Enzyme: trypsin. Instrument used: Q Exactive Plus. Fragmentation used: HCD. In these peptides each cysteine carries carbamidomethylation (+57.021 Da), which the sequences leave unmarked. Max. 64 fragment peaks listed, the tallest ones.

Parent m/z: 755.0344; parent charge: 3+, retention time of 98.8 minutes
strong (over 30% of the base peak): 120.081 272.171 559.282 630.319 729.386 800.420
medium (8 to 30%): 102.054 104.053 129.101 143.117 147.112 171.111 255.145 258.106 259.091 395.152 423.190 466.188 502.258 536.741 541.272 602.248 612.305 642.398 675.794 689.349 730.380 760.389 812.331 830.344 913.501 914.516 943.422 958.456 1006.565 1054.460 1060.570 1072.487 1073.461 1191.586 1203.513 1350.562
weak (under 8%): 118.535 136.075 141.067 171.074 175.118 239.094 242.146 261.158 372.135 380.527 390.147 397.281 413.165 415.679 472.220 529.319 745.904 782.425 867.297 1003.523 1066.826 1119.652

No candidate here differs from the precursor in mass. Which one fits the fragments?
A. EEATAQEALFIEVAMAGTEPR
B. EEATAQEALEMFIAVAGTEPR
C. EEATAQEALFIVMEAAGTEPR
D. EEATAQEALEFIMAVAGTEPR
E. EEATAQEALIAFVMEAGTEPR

Selected: B, EEATAQEALEMFIAVAGTEPR.

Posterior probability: 99%
Matched peaks:
- 559.282: y5
- 120.081: immonium F
- 800.420: y8
- 630.319: y6
- 729.386: y7
- 272.171: y2
- 104.053: immonium M
- 1072.487: b10
- 1203.513: b11
- 913.501: y9
- 102.054: a1
- 502.258: y4
- 1350.562: b12
- 1060.570: y10
- 171.111: int AV
- 830.344: b8
- 1054.460: b10-H2O
- 812.331: b8-H2O
- 612.305: y6-H2O
- 255.145: y2-NH3
- 943.422: b9
- 258.106: int QE
- 259.091: b2
- 143.117: int AV-CO
- 541.272: y5-H2O
- 175.118: y1
- 413.165: b4-H2O
- 261.158: int FI
- 782.425: y8-H2O
- 242.146: int AVA